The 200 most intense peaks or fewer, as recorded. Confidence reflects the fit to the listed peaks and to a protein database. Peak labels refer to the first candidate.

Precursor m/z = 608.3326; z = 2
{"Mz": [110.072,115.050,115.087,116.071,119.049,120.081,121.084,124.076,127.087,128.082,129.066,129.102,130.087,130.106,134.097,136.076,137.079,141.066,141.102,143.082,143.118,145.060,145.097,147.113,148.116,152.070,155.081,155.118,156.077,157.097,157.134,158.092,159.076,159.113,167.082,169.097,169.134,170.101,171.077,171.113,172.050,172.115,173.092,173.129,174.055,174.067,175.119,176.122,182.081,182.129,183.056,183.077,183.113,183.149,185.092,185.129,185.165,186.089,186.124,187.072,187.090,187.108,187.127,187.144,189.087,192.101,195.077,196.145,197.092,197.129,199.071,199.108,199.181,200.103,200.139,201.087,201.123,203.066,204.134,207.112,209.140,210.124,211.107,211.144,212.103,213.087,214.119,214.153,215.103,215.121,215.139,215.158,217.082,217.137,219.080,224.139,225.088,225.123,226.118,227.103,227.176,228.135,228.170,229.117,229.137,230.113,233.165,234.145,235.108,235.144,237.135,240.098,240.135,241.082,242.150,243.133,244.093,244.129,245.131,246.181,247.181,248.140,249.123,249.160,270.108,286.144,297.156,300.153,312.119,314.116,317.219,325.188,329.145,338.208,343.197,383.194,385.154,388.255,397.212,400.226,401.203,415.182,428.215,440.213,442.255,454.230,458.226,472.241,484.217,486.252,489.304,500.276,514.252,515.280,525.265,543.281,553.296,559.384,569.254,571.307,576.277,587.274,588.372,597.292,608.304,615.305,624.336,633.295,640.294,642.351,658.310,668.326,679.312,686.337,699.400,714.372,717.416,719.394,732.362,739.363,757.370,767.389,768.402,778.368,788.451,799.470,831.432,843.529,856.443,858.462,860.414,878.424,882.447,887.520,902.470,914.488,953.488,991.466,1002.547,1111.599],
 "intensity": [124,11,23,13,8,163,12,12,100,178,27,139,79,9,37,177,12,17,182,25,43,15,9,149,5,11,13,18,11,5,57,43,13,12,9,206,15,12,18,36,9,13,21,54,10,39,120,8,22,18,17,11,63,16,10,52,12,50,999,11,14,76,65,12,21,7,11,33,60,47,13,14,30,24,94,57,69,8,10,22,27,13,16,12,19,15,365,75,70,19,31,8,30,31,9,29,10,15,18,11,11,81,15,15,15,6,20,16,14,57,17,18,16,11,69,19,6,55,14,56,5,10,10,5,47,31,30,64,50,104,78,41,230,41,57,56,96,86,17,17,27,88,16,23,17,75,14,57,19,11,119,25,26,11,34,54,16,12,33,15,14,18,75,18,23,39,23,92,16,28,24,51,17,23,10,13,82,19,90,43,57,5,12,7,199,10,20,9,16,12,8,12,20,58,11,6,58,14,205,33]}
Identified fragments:
ion	m/z
a2	186.124
b2	214.119
b3	329.145
y10	1002.547
y8	788.451
y1	147.113
y1-H2O	129.102
y5	489.304
internal DVAE	415.182
y4	388.255
y7	717.416
y1-NH3	130.087
y3	317.219
y6	588.372
internal AAV	242.150
internal VAE	300.153
b2-NH3	197.092
y9	887.520
internal VTAA	343.197
y2	246.181
internal TAA	244.129
b3-NH3	312.119
internal AEVT	401.203
b2 iso1	215.121
internal TAA-H2O	226.118
b4	428.215
y2-H2O	228.170
internal TAA iso1	245.131
y7-H2O	699.400
y1-H2O iso1	130.106
y1 iso1	148.116
Candidates:
- NVDVAEVTAAVK, very strong
Molecular formula: C52H90N14O19
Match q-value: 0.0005
Species: Spodoptera frugiperda
Order not shown by the fragments: N1-V2

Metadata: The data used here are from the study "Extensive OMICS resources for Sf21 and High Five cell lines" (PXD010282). Species listed for the study: Spodoptera frugiperda and Trichoplusia ni. Experimental condition: strain: Sf21; material: cells; extract: tryptic peptides, high pH reversed-phase prefractionated; method: MaxQuant Andromeda peak list, HCD FTMS. Proteolytic enzyme: trypsin. Fragments with a clear isotope pattern were recalculated as singly charged ions.